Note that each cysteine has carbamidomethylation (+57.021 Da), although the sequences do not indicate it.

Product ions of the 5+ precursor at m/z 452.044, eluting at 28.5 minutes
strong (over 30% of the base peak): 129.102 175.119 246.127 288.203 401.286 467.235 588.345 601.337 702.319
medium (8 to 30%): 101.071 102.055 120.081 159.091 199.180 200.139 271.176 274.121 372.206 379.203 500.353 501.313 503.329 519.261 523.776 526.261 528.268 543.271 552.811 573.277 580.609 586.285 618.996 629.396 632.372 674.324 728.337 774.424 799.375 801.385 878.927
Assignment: CIKPNDAKQPGRFDEVLIR
How sure: confident
Molecular formula: C98H162N30O29S; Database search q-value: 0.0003; From protein: Unconventional myosin-Ic (MYO1C, O00159); Location: 625-643
Marked peaks: 101.071 is Q immonium, 102.055 is E immonium, 120.081 is F immonium, 175.119 is y1, 200.139 is int. AK, 246.127 is a2, 271.176 is y2-NH3, 274.121 is b2, 288.203 is y2, 401.286 is y3, 500.353 is y4, 519.261 is b9-H2O(2+), 526.261 is int. PNDAK, 528.268 is b9(2+), 543.271 is b14(3+), 552.811 is y9(2+), 573.277 is int. PGRFD, 586.285 is b15(3+), 601.337 is y10(2+), 618.996 is y16(3+), 629.396 is y5, 702.319 is int. PGRFDE, 728.337 is b6, 799.375 is b7, 878.927 is b15(2+)

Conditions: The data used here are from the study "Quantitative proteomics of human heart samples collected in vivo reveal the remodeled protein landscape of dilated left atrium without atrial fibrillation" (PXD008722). The material is from Homo sapiens. The sample: material: right atrium biopsy; clinical group: mitral valve regurgitation; fraction: 8. Proteins were digested with trypsin. The measurements used Q Exactive as the mass spectrometer and HCD for fragmentation.